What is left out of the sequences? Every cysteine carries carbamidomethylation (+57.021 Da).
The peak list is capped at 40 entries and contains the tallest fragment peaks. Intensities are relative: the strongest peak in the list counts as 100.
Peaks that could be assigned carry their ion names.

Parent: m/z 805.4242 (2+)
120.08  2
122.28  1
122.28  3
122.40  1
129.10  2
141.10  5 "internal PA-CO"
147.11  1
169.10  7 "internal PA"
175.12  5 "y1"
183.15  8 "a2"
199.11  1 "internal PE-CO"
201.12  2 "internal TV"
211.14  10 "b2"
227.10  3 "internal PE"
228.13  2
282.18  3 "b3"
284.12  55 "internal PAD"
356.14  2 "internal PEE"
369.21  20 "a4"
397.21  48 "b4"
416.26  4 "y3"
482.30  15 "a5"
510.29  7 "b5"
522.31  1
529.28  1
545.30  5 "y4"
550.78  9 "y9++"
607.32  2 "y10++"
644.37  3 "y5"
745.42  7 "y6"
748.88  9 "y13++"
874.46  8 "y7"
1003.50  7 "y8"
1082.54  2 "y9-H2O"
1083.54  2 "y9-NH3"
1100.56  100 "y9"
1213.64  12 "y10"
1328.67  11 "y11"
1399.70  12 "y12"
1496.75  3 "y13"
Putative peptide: IPADLPEETVEQIR [99%]
Elemental formula: C70H116N18O25; Precursor mass error: -1.3 ppm; Explained intensity: 96%; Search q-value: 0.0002; Source protein: D-alanine--D-alanine ligase (ddl, A3DGS7); Protein positions: 282-295; Neutral mass: 1608.834 Da

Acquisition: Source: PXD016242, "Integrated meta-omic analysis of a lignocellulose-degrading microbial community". Conditions of this sample: organism: SEM1b microbial consortium (Ruminiclostridium thermocellum, Coprothermobacter proteolyticus, Methanothermobacter thermautotrophicus and others); material: cells from culture; medium: spruce cellulose medium; time: 18 h. Digestion enzyme: trypsin. The spectra come from Q Exactive, and fragmentation was by HCD.